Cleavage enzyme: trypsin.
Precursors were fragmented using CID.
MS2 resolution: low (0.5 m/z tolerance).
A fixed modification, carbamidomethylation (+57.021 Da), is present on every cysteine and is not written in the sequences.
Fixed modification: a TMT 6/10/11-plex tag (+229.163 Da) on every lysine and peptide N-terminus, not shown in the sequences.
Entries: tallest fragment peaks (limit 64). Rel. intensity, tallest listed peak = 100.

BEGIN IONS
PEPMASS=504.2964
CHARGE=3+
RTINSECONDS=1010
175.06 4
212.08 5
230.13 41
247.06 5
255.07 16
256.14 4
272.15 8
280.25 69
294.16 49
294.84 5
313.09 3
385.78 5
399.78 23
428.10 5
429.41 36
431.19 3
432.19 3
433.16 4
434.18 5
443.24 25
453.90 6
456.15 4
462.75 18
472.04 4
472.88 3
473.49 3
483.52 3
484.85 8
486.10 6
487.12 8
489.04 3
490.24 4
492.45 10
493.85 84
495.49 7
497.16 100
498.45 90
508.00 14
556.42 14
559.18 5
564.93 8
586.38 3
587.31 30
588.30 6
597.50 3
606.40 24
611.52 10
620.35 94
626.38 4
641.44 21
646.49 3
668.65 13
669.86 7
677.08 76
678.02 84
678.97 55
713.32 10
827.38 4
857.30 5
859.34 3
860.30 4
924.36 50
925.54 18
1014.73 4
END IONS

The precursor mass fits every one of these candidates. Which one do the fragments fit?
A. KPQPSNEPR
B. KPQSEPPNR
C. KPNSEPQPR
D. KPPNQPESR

Answer: C
Count the b and y ions that match: 10 for A, 10 for B, 17 for C and 7 for D.

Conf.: 0.99
What each peak is: y1 = 175.06; y2-NH3 = 255.07; y2 = 272.15; b1++ = 294.16; b3++ = 399.78; b4-H2O++ = 434.18; b4++ = 443.24; y8++ = 462.75; y4 = 497.16; precursor-H2O+++ = 498.45; b5++ = 508.00; b6++ = 556.42; b1 = 587.31; b1 isotope = 588.30; b7-H2O++ = 611.52; b7++ = 620.35; y5 = 626.38; b8++ = 668.65; y6 = 713.32; y7 = 827.38; y8 = 924.36; y8 isotope = 925.54